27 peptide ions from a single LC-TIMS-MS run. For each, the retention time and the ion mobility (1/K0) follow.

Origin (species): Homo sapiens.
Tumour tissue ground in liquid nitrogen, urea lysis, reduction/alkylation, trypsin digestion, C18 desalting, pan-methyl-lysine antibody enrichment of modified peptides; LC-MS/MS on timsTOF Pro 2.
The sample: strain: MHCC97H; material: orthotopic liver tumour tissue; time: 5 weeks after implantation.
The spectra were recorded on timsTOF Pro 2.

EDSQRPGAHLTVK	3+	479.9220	10.1	0.783
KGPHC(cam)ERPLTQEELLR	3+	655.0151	17.6	0.893
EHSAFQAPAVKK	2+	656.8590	13.7	0.960
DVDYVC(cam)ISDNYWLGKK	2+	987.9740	46.0	1.195
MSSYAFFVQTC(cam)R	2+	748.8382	42.2	1.003
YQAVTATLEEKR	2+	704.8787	19.7	0.979
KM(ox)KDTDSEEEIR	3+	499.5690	8.2	0.799
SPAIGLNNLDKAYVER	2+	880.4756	45.6	1.152
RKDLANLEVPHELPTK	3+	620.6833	26.3	0.945
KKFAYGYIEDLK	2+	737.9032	29.9	1.045
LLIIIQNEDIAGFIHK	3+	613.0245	53.5	0.904
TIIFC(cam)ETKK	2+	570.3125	21.1	0.889
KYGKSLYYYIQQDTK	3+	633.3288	28.9	0.862
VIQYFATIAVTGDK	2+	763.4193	46.0	1.088
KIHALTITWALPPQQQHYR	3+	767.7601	37.6	1.024
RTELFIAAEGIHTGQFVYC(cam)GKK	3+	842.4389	38.2	1.081
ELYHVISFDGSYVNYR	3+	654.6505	43.5	0.927
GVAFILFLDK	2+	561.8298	57.6	0.880
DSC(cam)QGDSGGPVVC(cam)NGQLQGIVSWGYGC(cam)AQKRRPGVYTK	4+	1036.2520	45.7	1.151
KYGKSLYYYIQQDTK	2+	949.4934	28.9	1.146
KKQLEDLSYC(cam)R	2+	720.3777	14.4	0.994
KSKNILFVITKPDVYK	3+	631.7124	33.8	0.903
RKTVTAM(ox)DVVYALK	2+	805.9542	29.5	1.115
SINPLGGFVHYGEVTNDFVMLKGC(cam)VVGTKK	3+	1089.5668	51.7	1.269
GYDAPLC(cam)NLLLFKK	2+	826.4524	52.1	1.094
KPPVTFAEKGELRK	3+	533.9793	15.1	0.836
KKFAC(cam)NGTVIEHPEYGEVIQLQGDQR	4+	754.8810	31.4	0.911